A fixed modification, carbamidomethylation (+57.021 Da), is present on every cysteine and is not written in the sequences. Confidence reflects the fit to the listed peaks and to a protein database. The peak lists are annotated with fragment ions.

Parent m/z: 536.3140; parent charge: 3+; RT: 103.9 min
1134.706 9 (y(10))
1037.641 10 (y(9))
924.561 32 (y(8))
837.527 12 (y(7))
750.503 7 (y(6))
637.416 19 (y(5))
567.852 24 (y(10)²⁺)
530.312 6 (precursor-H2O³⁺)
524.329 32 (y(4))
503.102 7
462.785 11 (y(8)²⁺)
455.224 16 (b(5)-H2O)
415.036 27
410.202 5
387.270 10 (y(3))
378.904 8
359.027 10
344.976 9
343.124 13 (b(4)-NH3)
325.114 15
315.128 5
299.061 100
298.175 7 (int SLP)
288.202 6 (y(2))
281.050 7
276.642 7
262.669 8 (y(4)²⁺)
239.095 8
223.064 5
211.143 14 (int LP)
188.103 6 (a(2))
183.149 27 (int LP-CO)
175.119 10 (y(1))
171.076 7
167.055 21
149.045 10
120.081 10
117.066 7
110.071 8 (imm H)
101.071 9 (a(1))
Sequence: QSGSLPLSSLIHVLR
Probability correct: 99%
Monoisotopic mass: 1605.9202 Da
Intensity explained: 52%
Backbone bonds with an ion: 10 of 14
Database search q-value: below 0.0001
Protein match: Origin recognition complex subunit 2 (Orc2, Q60862)
Protein's organism: Mus musculus
Residues the ladder does not order: Q1-L5

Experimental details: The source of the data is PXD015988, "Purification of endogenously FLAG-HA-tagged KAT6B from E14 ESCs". The analysed material came from Mus musculus. Nuclear extract, anti-FLAG bead pull-down, 3xFLAG peptide elution, SDS-PAGE, in-gel trypsin digestion, StageTip cleanup; nanoLC on 50 cm EASY-Spray column, Orbitrap Fusion Lumos DDA with HCD and ion trap MS2. Recorded for this sample: strain: E14 embryonic stem cells; material: nuclear extract; genotype: endogenous N-terminal FLAG-HA-tagged Kat6b; treatment: FLAG affinity purification, bait KAT6B; extract: anti-FLAG pull-down eluate, in-gel trypsin digest. Digestion protease: trypsin. Acquisition: HCD on Orbitrap Fusion Lumos.